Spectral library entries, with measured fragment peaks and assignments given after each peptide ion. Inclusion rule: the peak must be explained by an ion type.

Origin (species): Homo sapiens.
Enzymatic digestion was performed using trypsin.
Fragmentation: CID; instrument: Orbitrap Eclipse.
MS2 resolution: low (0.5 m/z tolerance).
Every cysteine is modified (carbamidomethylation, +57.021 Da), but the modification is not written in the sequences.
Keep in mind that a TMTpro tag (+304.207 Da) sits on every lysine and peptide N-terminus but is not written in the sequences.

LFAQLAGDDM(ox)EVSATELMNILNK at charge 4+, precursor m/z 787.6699
<peaks>
439.35 <462> "b5^2+"
451.34 <290> "y1"
452.31 <96> "y1 iso1"
474.89 <564> "b6^2+"
548.37 <100> "y2-NH3 or b2-NH3"
565.33 <899> "y2 or b2"
636.36 <144> "b3"
661.43 <227> "y3-NH3"
678.50 <719> "y3"
679.47 <213> "y3 iso1"
725.96 <137> "y10^2+"
756.64 <255> "b11^2+"
764.50 <632> "b4"
765.50 <267> "b4 iso1"
769.37 <100> "y11^2+"
806.19 <480> "b12^2+"
876.11 <120> "b14-H2O^2+"
877.51 <263> "b5"
878.51 <130> "b5 iso1"
935.66 <124> "b15^2+"
948.60 <306> "b6"
949.60 <202> "b6 iso1"
1005.74 <96> "b7 or y15-H2O^2+"
1056.80 <166> "b17^2+"
1072.30 <163> "y16^2+"
1092.70 <200> "a8"
1100.86 <999> "y17^2+"
1136.37 <277> "y18^2+"
1235.91 <179> "b20^2+"
</peaks>
ID confidence: very high

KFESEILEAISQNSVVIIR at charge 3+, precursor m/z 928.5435
<peaks>
401.27 <64> "y3"
500.43 <64> "y4"
615.49 <201> "b5^2+"
671.94 <328> "b6^2+"
686.51 <68> "y6"
728.57 <320> "b7^2+"
793.10 <662> "b8^2+"
800.53 <103> "y7"
828.67 <999> "b9^2+"
884.84 <511> "b10^2+ or b2"
910.58 <150> "y8-H2O"
983.74 <80> "b12-H2O^2+"
992.65 <69> "b12^2+"
998.55 <50> "y9-NH3"
1015.61 <440> "y9"
1016.59 <203> "y9 iso1"
1049.84 <81> "b13^2+"
1093.41 <90> "b14^2+"
1128.71 <154> "y10"
1129.70 <96> "y10 iso1"
1133.86 <149> "b15-H2O^2+"
1142.81 <98> "b15^2+"
1192.35 <252> "b16^2+"
1199.76 <136> "y11"
1200.73 <101> "y11 iso1"
1248.90 <158> "b17^2+"
1305.13 <86> "b18^2+"
1328.78 <97> "y12"
1329.80 <66> "y12 iso1"
1441.87 <64> "y13"
</peaks>
ID confidence: very high

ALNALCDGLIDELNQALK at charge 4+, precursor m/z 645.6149
<peaks>
282.77 <59> "y2^2+"
337.86 <91> "b4^2+"
394.35 <233> "b5^2+"
439.30 <87> "y5^2+"
451.30 <810> "y1"
452.30 <116> "y1 iso1"
474.37 <136> "b6^2+"
546.38 <48> "y2-H2O"
560.39 <698> "y7^2+ or b8^2+"
564.43 <465> "y2"
565.39 <115> "y2 iso1"
603.45 <103> "b3"
616.96 <999> "b9^2+"
635.44 <111> "y3"
636.49 <47> "y3 iso1"
664.52 <43> "b10-H2O^2+"
673.44 <817> "b10^2+"
674.51 <891> "y9^2+ or b4"
731.10 <100> "y10^2+ or b11^2+"
759.57 <150> "y11^2+ or a5"
787.53 <258> "b5"
788.45 <68> "b5 iso1"
795.49 <117> "b12^2+"
817.12 <181> "y12^2+"
852.19 <206> "b13^2+"
897.18 <454> "y13^2+"
973.08 <117> "b15^2+"
1008.69 <468> "b16^2+"
1119.54 <65> "b8"
</peaks>
ID confidence: very high

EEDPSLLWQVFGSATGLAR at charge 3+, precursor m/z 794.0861
<peaks>
416.29 <138> "y4"
517.29 <221> "y5"
588.34 <123> "y6"
637.95 <332> "b8^2+ or y12-H2O^2+"
675.37 <205> "y7"
702.03 <214> "b9^2+"
714.42 <82> "y8-H2O"
732.40 <278> "y8"
733.42 <98> "y8 iso1"
751.56 <999> "b10^2+"
825.02 <335> "b11^2+"
853.41 <182> "b12^2+"
879.44 <265> "y9"
880.50 <148> "y9 iso1"
923.65 <382> "b14-H2O^2+"
978.53 <112> "y10"
983.20 <396> "b15^2+"
1002.70 <320> "b16-H2O^2+"
1068.22 <475> "b17^2+"
1088.53 <225> "b7"
1089.55 <135> "b7 iso1"
1103.82 <136> "b18^2+"
</peaks>
ID confidence: very high